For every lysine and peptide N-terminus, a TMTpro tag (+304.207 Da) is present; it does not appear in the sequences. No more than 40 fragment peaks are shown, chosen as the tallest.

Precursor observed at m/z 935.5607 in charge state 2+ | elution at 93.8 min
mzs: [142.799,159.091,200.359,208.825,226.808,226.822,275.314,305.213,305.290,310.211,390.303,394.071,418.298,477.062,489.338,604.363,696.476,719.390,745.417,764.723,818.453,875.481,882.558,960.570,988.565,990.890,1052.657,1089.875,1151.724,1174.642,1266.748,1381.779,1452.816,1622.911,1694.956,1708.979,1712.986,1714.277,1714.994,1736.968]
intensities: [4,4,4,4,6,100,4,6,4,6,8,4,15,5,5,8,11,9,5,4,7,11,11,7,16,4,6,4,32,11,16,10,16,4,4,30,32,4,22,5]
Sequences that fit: {"LADDVGIWPLVVIR": "99%"}
Mods: only the fixed ones; Molecular formula: C82[13C]7H145N19[15N]2O22; Theoretical neutral mass: 1869.1049 Da; Error: +1.1 ppm; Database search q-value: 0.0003; Precursor neutral mass: 1869.107 Da
Annotation:
159.091  W immonium
305.213  tag ion
310.211  int. PLV
390.303  a1
418.298  b1
489.338  b2
604.363  b3
696.476  y6
719.390  b4
818.453  b5
875.481  b6
882.558  y7
960.570  a7
988.565  b7
1052.657  y9
1151.724  y10
1174.642  b8
1266.748  y11
1381.779  y12
1452.816  y13

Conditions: The proteins had been digested by trypsin. Note that the instrument was Orbitrap Fusion Lumos.